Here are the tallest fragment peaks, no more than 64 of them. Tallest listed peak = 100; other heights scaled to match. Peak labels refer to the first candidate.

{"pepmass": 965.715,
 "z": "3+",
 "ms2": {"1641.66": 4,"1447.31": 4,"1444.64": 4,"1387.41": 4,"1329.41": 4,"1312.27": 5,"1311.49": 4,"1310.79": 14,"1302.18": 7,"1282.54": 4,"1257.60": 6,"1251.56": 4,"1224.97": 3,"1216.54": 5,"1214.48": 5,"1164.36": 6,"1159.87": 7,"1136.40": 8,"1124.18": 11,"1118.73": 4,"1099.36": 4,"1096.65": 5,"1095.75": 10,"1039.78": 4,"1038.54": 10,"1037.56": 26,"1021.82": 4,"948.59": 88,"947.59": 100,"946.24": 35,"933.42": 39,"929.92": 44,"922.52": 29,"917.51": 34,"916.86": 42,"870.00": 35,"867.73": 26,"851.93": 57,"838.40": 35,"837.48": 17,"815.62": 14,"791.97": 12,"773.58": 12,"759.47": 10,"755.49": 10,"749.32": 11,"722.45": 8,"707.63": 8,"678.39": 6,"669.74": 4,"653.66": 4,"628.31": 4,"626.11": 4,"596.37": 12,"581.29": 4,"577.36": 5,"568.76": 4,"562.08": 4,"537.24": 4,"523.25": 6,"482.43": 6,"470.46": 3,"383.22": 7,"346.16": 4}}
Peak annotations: y_3 +AHR = 383.22, y_4 +V = 482.43, y_5 +N = 596.37, y_6 +Y = 759.47, y_7 +Y = 922.52, y_8 +D = 1037.56, y_10++ +NV = 626.11, y_18++ = 1095.75, y_19++ +E = 1159.87, y_21++ +DE(cam) = 1310.79, y_22+++ +K = 916.86, b_4 = 577.36, b_8 = 1099.36, b_9 +D = 1214.48, b_10 +D = 1329.41, b_11 +D = 1444.64, b_15++ = 929.92, y_9-H2O = 1118.73, y_16-H2O++ = 947.59, b_10-H2O = 1311.49, y_8 isotope = 1038.54
Likeliest peptide: M(ox)KDE(cam)EYDDDDDNSNVDYYNVAHR (confidence 0.45); or M(ox)KD(cam)EEYDDDDDNSNVDYYNVAHR (confidence 0.30); or M(ox)K(cam)DEEYDDDDDNSNVDYYNVAHR (confidence 0.05)
The site of the modification is ambiguous.
Precursor neutral mass: 2894.123 Da

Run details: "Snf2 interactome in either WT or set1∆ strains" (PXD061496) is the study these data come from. organism=Saccharomyces cerevisiae. The sample: material: Snf2-GFP affinity purification; extract: GFP nanobody pull-down, in-gel trypsin digest. The digesting enzyme was trypsin. The instrument in this experiment was Orbitrap Fusion. Fragments were measured at unit resolution, so match them within 0.5 m/z.